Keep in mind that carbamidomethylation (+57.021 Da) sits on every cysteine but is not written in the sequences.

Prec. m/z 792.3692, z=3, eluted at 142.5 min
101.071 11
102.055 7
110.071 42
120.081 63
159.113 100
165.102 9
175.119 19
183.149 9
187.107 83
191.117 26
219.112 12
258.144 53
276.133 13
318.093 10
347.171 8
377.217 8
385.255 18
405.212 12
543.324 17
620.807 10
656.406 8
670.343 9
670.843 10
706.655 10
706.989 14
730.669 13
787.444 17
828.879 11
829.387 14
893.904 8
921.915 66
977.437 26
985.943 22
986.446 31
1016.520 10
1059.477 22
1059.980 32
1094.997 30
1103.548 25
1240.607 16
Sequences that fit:
* SVAFQGESDDVHSNDMLGTPIR	high
Elemental formula: C99H155N29O37S
From protein: Uncharacterized protein (Bm8094, A0A4E9F1H1)
Location: 714-735
Organism: Brugia malayi
Precursor neutral mass: 2374.086 Da
Fragment matches: immonium Q at 101.071, immonium E at 102.055, immonium H at 110.071, immonium F at 120.081, a2+ at 159.113, y1+ at 175.119, b2+ at 187.107, int. AF-CO at 191.117, int. AF at 219.112, b3+ at 258.144, int. FQ at 276.133, int. SDD at 318.093, int. AFQ at 347.171, a4+ at 377.217, y3+ at 385.255, b4+ at 405.212, y5+ at 543.324, y11++ at 620.807, y6+ at 656.406, y12++ at 670.343, y12++ isotope at 670.843, y19+++ at 706.655, y19+++ isotope at 706.989, y7+ at 787.444, y15++ at 828.879, y15++ isotope at 829.387, y17++ at 921.915, y18-NH3++ at 977.437, y18++ at 985.943, y18++ isotope at 986.446, y9+ at 1016.520, y19++ at 1059.477, y19++ isotope at 1059.980, y20++ at 1094.997, y10+ at 1103.548, y11+ at 1240.607

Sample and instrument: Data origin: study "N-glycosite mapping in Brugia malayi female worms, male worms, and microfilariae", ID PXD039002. Organism of origin: Brugia malayi. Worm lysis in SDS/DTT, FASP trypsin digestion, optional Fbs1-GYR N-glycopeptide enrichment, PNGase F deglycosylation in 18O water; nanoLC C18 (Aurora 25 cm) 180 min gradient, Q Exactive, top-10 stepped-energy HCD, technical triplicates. Sample conditions: material: whole worms; time: adult male; treatment: PNGase F deglycosylation in 18O water; extract: total tryptic peptides (no enrichment). Proteolysis: trypsin. The peptides were measured on Q Exactive.